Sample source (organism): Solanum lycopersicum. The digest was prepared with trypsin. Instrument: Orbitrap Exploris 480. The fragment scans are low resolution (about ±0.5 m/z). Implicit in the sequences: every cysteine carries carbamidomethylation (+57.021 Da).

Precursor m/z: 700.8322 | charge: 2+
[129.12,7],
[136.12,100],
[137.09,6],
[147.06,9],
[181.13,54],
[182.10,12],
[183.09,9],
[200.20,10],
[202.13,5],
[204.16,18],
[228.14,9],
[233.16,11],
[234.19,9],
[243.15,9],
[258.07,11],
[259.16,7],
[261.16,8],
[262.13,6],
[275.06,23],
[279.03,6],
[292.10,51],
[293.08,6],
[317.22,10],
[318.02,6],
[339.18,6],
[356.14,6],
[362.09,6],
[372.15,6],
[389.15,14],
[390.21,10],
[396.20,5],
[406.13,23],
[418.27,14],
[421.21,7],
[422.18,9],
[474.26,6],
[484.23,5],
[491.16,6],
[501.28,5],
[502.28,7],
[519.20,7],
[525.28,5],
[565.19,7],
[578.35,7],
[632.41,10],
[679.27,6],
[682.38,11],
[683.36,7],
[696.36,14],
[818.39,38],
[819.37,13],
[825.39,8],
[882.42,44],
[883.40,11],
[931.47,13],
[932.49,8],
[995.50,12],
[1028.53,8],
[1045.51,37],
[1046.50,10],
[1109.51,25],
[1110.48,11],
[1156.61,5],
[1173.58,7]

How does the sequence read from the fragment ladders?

In neutral form, the 2+ precursor at m/z 700.8322 has a mass of 1399.650 Da.

y series read C-terminus first; origin at water plus a proton (19.018):
y1 147.06: +128.04 = K/Q
y2 204.16: +57.10 = G
y3 317.22: +113.06 = L/I
y4 418.27: +101.05 = T
y5 565.19: +146.92 = a gap consistent with F, or M(+15.99)
y6 696.36: +131.17 = M
y7 825.39: +129.03 = E
y8 882.42: +57.03 = G
y9 995.50: +113.08 = L/I
y10 1109.51: +114.01 = N
Interval from the last y ion to the full peptide (MH+): 291.15 = possibly C(+57.02) + M, or K/Q + Y

b fragments, read from the N-terminus, starting with one proton (1.007):
b2 292.10: +291.09 = possibly C(+57.02) + M, or K/Q + Y
b3 406.13: +114.03 = N
b4 519.20: +113.07 = L/I

The steps fix [291.09]NLGEM[146.92]TLG(K/Q), where a mass stands for residues that they leave open. L = Leu or Ile.

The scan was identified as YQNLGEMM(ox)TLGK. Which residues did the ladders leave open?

YQ accounts for the 291.09 gap (calc. 291.122).
M(ox) accounts for the 146.92 gap (calc. 147.035).
Calculated mass 1399.648 Da; observed 1399.650 Da.

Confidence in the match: 0.99
Assignments: b2 (292.10), y8 (882.42), b7-H2O (818.39), y10 (1109.51), b3 (406.13), b2-NH3 (275.06), y2 (204.16), b3-NH3 (389.15), y6 (696.36), y4 (418.27), y9 (995.50), y10 M+1 (1110.48), y8 M+1 (883.40), y3 (317.22), y1 (147.06), y7 (825.39), y5 (565.19), b4 (519.20), y1-H2O (129.12), b4-NH3 (502.28), y6-NH3 (679.27), b4-H2O (501.28)